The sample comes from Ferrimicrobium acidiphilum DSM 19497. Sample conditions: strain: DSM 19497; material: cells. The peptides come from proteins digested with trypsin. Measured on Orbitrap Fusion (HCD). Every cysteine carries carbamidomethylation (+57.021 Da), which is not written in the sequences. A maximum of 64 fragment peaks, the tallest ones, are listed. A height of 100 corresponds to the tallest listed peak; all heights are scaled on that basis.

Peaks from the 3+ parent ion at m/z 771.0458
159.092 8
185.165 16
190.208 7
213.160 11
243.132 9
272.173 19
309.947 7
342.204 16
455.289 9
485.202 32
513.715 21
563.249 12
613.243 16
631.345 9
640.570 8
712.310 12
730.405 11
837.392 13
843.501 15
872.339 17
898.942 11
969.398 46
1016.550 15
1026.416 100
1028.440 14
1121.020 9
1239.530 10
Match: VLELFQIQTNVGPCVDCYR
Chance of being right: 99%
Other candidates: n/a
PTMs: only the fixed ones
Chemical formula: C101H159N27O31S2
Monoisotopic mass: 2310.1137 Da
Precursor error: +0.8 ppm
Matched intensity: 70%
Protein match: ANTAR domain protein (FEAC_27820, A0A0D8FQD6)
Order not fixed by the main ion series: V1-L2, F5-I7, Q8-T9, D16-R19
Ion assignments: [(613.243, "y4"), (712.310, "y5"), (872.339, "y6"), (969.398, "y7"), (485.202, "y7(2+)"), (1026.416, "y8"), (513.715, "y8(2+)"), (563.249, "y9(2+)"), (1239.530, "y10"), (213.160, "b2"), (342.204, "b3"), (455.289, "b4"), (843.501, "b7"), (185.165, "a2")]